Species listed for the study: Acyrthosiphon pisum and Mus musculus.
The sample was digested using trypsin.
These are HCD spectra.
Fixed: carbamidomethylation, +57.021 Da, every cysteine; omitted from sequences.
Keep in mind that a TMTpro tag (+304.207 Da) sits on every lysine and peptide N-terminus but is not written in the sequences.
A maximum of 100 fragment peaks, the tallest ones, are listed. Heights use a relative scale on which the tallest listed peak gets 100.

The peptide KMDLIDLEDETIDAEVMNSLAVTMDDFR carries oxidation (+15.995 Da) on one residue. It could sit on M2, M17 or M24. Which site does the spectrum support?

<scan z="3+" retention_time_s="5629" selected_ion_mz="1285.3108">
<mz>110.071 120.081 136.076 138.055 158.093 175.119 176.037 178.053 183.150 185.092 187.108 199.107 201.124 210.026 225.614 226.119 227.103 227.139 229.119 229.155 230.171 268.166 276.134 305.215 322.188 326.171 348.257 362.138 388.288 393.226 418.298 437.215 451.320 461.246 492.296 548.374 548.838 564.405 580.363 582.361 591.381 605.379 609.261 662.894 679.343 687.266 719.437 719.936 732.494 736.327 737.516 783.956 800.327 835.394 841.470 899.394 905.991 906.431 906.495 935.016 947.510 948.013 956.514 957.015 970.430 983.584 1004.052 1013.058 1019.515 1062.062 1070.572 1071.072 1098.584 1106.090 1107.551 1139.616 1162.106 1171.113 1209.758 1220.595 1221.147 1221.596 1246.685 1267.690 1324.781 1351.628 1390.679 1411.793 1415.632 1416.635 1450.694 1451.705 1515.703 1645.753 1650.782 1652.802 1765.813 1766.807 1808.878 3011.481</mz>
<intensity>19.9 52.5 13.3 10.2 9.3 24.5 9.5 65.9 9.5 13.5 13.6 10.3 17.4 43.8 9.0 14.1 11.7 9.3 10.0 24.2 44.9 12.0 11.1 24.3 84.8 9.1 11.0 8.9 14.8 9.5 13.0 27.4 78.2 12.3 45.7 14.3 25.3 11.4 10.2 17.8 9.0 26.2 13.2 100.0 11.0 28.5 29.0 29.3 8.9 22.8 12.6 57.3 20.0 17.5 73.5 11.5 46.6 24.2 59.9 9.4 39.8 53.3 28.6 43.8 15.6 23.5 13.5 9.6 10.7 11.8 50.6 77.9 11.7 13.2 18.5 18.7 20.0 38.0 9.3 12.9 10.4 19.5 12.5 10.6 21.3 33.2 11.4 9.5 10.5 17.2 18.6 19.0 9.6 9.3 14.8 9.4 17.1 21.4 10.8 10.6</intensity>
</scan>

With the modification on M24 there is a fit to y6 at 800.327, y7 at 899.394 and y8 at 970.430; with it on M17 there is not. A fit to b6++ at 662.894, b8++ at 783.956 and b9++ at 841.470 is obtained with M24 and not with M2. The location is M24: KMDLIDLEDETIDAEVMNSLAVTM[Oxidation]DDFR.

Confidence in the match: 99%
Peak labels:
120.081  imm. F
158.093  y1-NH3
175.119  y1
201.124  SL internal
229.119  DL internal
305.215  intact tag
322.188  y2
437.215  y3
492.296  b3++
548.838  b4++
605.379  b5++
662.894  b6++
719.437  b7++
719.936  b7++ iso1
736.327  y6-CH4SO
737.516  b1
783.956  b8++
800.327  y6
835.394  y7-CH4SO
841.470  b9++
899.394  y7
905.991  b10++
906.431  y8-CH4SO
906.495  b10++ iso1
947.510  b11-H2O++
948.013  b11-H2O++ iso1
956.514  b11++
957.015  b11++ iso1
970.430  y8
983.584  b3
1004.052  b12-H2O++
1013.058  b12++
1019.515  y9-CH4SO
1062.062  b13-NH3++
1070.572  b13++
1071.072  b13++ iso1
1106.090  b14++
1162.106  b15-NH3++
1209.758  b5
1220.595  y11-CH4SO
1324.781  b6
1351.628  y12-CH4SO
1415.632  y12
1416.635  y12 iso1
1450.694  y13-CH4SO
1451.705  y13-CH4SO iso1
1650.782  y15-CH4SO
1765.813  y16-CH4SO
1766.807  y16-CH4SO iso1